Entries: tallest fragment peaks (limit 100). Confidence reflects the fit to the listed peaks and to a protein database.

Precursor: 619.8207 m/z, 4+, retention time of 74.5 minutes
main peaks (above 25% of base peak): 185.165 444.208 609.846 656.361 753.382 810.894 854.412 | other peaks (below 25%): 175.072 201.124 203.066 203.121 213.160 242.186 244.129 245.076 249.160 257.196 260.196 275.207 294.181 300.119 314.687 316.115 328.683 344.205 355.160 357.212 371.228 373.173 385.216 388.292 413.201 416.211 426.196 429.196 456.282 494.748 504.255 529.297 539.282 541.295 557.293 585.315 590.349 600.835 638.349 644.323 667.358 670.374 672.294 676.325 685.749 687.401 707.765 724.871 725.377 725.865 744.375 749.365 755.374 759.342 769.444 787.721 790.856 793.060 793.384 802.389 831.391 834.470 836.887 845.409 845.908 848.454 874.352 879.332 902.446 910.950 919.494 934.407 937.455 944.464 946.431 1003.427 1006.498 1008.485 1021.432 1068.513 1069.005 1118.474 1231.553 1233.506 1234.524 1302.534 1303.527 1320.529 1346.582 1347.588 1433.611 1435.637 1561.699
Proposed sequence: VIKDEALSDGDDLRDFPSDLKK
Est. probability: 0.99
Competing matches: none found
Monoisotopic mass: 2475.2493 Da | Organism: Homo sapiens | Order not fixed by the main ion series: E5-A6, L13-D15, S18-D19
Identified fragments: 275.207 y(2); 388.292 y(3); 590.349 y(5); 687.401 y(6); 344.205 y(6)++; 834.470 y(7); 609.846 y(10)++; 667.358 y(11)++; 724.871 y(12)++; 753.382 y(13)++; 810.894 y(14)++; 854.412 y(15)++; 910.950 y(16)++; 1068.513 y(19)++; 755.374 y(20)+++; 793.060 y(21)+++; 213.160 b(2); 456.282 b(4); 656.361 b(6); 328.683 b(6)++; 769.444 b(7); 257.196 y(2)-H2O; 670.374 y(6)-NH3; 600.835 y(10)-H2O++; 744.375 y(13)-H2O++; 802.389 y(14)-NH3++; 845.409 y(15)-H2O++; 902.446 y(16)-NH3++; 638.349 b(6)-H2O; 185.165 a(2); 175.072 int SD-CO; 201.124 int LS; 203.066 int SD; 242.186 int IK; 244.129 int KD; 245.076 int DE; 300.119 int PSD; 316.115 int DEA; 355.160 int KDE-H2O; 357.212 int IKD; 373.173 int KDE; 385.216 int DLR; 413.201 int PSDL; 429.196 int DEAL; 444.208 int KDEA; 541.295 int PSDLK; 725.377 y(12)++ isotope; 845.908 y(15)-H2O++ isotope

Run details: The material is from Homo sapiens. The digesting enzyme was trypsin. Fragmentation technique: HCD.